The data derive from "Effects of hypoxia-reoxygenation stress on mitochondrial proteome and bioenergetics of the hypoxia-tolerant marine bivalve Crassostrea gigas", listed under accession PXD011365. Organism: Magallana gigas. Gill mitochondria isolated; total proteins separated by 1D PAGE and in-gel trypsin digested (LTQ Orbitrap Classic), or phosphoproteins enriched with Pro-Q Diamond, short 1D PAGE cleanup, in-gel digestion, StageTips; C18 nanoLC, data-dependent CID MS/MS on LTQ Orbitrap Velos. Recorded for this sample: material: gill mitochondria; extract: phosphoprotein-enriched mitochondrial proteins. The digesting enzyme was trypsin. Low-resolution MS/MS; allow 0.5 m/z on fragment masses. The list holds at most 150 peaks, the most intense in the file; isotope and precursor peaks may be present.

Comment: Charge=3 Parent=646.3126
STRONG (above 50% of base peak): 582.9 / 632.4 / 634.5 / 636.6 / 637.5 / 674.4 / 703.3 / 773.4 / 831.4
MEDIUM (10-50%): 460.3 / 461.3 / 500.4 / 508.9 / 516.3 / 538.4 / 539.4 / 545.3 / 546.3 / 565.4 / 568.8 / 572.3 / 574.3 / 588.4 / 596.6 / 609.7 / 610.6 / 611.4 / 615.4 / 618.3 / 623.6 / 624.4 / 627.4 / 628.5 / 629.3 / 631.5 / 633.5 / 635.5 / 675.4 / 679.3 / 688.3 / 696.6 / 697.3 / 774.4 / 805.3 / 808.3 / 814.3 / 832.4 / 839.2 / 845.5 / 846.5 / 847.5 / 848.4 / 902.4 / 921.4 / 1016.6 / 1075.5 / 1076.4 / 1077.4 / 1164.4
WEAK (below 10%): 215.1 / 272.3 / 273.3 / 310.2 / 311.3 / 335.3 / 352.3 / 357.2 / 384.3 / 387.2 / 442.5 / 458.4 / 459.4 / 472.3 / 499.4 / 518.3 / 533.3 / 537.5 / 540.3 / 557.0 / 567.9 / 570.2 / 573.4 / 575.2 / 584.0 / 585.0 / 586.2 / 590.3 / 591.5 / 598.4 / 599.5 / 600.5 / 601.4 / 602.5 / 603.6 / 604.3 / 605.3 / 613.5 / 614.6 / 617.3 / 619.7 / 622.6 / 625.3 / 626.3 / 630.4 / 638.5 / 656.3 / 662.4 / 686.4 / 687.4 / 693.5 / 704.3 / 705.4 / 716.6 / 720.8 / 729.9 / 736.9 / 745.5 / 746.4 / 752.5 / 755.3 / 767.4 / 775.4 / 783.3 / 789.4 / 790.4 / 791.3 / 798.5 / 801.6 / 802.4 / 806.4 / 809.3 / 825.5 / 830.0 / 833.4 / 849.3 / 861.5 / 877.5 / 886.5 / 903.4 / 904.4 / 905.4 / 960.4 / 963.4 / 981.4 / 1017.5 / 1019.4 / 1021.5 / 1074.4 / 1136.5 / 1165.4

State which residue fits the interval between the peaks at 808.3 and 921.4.
They sit 113.1 apart, and that matches leucine or isoleucine (L/I) (residue mass 113.1).

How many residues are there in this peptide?
It has 17 residues.

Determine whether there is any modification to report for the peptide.
No, nothing to report.

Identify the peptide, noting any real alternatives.
NQGSEYELNEVEPLSTK
Est. probability: 0.90
Could also be: nothing close

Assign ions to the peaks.
* 508.9 = y_9 2+
* 518.3 = b_9 2+
* 545.3 = y_5
* 546.3 = y_5 isotope
* 565.4 = y_10 2+
* 582.9 = b_10 2+
* 632.4 = b_11 2+
* 656.3 = y_6-H2O
* 674.4 = y_6
* 675.4 = y_6 isotope
* 679.3 = b_6
* 745.5 = b_13 2+
* 773.4 = y_7
* 774.4 = y_7 isotope
* 808.3 = b_7
* 809.3 = b_7 isotope
* 845.5 = b_15 2+
* 902.4 = y_8
* 903.4 = y_8 isotope
* 921.4 = b_8
* 1016.6 = y_9
* 1017.5 = y_9 isotope
* 1164.4 = b_10
* 1165.4 = b_10 isotope